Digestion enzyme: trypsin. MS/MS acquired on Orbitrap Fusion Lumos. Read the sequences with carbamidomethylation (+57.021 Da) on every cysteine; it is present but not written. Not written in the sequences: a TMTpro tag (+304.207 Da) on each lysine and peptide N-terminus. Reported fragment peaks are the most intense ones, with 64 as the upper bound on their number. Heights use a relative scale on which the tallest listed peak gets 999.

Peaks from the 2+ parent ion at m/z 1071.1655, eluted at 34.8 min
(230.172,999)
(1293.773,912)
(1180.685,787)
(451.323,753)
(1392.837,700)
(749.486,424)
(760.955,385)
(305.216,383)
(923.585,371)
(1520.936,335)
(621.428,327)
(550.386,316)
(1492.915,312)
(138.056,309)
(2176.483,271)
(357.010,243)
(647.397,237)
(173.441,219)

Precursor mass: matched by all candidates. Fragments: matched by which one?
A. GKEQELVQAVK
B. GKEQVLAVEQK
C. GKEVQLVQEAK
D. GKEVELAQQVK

The answer is GKEQELVQAVK, option A. b and y ions matched: 10 for A, 2 for B, 2 for C and 3 for D.

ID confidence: almost certain
Fragment matches: {"1293.773": "b6", "1180.685": "b5", "451.323": "y1", "1392.837": "b7", "749.486": "y4", "760.955": "b8^2", "305.216": "whole tag", "923.585": "b3", "621.428": "y3", "550.386": "y2", "647.397": "b6^2"}